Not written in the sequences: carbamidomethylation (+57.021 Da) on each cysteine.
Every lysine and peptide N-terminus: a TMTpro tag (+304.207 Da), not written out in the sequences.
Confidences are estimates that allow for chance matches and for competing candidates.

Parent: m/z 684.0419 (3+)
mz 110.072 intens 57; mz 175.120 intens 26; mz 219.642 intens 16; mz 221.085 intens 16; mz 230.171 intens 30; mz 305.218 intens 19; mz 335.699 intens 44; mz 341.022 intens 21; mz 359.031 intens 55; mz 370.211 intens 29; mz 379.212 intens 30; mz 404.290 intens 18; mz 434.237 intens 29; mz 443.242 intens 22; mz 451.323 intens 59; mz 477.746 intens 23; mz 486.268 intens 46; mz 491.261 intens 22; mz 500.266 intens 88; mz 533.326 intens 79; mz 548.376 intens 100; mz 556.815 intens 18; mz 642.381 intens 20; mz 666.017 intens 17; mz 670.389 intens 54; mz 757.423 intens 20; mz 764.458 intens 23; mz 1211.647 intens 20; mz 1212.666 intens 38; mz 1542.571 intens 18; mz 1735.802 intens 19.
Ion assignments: y1 451.323 | y2 548.376 | y4 764.458 | b1 404.290 | b2 533.326 | b3 670.389 | b3(2+) 335.699 | b4 757.423 | b4(2+) 379.212 | b5(2+) 443.242 | b6(2+) 500.266 | b7(2+) 556.815 | b4-H2O(2+) 370.211 | b5-H2O(2+) 434.237 | b6-H2O(2+) 491.261 | a3 642.381 | Imm-H 110.072 | intact tag 305.218
Putative peptide: VEHSQNLSSSEPK [0.99]
Modified residues: only the fixed ones; Calculated monoisotopic mass: 2049.0988 Da; Error: +2.5 ppm; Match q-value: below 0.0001; Taxon: Mus musculus; Residues whose order the peaks leave open: S10-E11

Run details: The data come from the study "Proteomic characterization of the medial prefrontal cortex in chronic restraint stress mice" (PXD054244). The biological material was derived from Mus musculus. Sample conditions: material: medial prefrontal cortex. Enzyme used for proteolysis: trypsin. Instrument = Orbitrap Fusion Lumos.